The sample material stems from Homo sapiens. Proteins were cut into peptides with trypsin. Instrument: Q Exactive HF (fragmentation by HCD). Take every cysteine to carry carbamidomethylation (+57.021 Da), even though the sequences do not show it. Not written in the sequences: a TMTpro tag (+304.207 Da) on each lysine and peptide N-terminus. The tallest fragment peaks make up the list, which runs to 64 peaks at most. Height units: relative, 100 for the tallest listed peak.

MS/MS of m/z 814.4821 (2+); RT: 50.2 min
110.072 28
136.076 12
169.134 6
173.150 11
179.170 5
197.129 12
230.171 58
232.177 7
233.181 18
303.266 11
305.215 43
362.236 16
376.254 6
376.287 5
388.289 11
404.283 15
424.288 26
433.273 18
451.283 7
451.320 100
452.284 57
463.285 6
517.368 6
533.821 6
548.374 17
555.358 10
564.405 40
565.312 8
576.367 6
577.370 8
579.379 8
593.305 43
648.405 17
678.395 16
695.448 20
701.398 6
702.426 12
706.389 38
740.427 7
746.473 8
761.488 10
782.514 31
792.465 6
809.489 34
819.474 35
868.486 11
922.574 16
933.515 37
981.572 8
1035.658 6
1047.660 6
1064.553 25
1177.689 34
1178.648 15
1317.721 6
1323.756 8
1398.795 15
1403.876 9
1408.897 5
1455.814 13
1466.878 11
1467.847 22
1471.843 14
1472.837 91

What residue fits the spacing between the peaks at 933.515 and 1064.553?
The match is methionine (M): gap 131.038, residue mass 131.040.

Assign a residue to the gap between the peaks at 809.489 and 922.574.
The gap equals 113.085 and corresponds to leucine or isoleucine (L/I), which has a residue mass of 113.084.

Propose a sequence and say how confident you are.
GACILNMLK
How sure: 0.99
Alternatives: n/a

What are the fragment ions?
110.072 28 unknown
136.076 12 unknown
169.134 6 unknown
173.150 11 unknown
179.170 5 unknown
197.129 12 unknown
230.171 58 unknown
232.177 7 unknown
233.181 18 unknown
303.266 11 unknown
305.215 43 intact tag
362.236 16 b1
376.254 6 unknown
376.287 5 unknown
388.289 11 unknown
404.283 15 unknown
424.288 26 unknown
433.273 18 b2
451.283 7 unknown
451.320 100 y1
452.284 57 unknown
463.285 6 unknown
517.368 6 unknown
533.821 6 unknown
548.374 17 unknown
555.358 10 unknown
564.405 40 y2
565.312 8 a3
576.367 6 unknown
577.370 8 unknown
579.379 8 unknown
593.305 43 b3
648.405 17 unknown
678.395 16 a4
695.448 20 y3
701.398 6 unknown
702.426 12 unknown
706.389 38 b4
740.427 7 unknown
746.473 8 unknown
761.488 10 unknown
782.514 31 unknown
792.465 6 y4-NH3
809.489 34 y4
819.474 35 b5
868.486 11 unknown
922.574 16 y5
933.515 37 b6
981.572 8 unknown
1035.658 6 y6
1047.660 6 unknown
1064.553 25 b7
1177.689 34 unknown
1178.648 15 unknown
1317.721 6 unknown
1323.756 8 unknown
1398.795 15 unknown
1403.876 9 unknown
1408.897 5 unknown
1455.814 13 unknown
1466.878 11 unknown
1467.847 22 unknown
1471.843 14 unknown
1472.837 91 unknown

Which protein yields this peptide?
Endoplasmic reticulum aminopeptidase 2 (ERAP2, Q6P179), residues 458 to 466.

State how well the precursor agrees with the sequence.
The m/z should be 814.4796 in theory, so the error is +3.1 ppm.

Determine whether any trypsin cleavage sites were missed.
No missed cleavages.

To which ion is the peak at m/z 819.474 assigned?
Ion: b5. m/z: 819.474. Corresponds to the first 5 residues (GACIL), charge 1+.